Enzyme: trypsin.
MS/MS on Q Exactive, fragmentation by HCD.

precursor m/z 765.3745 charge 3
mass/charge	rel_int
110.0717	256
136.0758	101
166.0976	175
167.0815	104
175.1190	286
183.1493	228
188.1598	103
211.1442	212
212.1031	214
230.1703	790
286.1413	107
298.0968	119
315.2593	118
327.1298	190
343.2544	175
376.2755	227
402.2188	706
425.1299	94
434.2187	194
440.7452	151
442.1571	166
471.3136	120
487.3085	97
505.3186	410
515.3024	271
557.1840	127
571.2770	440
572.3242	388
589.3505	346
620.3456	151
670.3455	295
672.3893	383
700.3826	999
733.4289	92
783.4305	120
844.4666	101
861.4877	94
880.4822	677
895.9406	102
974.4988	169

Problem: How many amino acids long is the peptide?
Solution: Length: 19 residues.

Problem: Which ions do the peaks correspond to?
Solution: 175.1190 is y1 +R | 434.2187 is y3 +C(+57.02)V | 571.2770 is y4 +H | 286.1413 is y4^2 | 670.3455 is y5 +V | 783.4305 is y6 +L | 880.4822 is y7 +P | 440.7452 is y7^2 | 402.2188 is b2 +(+229.16)-GD | 515.3024 is b3 +I | 572.3242 is b4 +G | 700.3826 is b5 +Q | 487.3085 is a3 | 672.3893 is a5 | 183.1493 is int PL-CO | 211.1442 is int PL | 212.1031 is int PN | 298.0968 is int HC(+57.02) | 327.1298 is int PND | 442.1571 is int PNDD | 557.1840 is int PNDDD | 110.0717 is H immonium | 230.1703 is cleaved tag

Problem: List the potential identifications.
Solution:
#1 (+229.16)-GDIGQPNDDDSAPLVHC(+57.02)VR, 99%

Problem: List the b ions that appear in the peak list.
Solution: b2, b3, b4 and b5.

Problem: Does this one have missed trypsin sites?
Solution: No.

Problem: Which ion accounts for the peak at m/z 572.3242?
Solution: The peak at m/z 572.3242 is assigned to b4, which represents the first 4 residues (GDIG), charge 1+.

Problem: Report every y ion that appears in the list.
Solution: y1, y3, y4, y5, y6 and y7.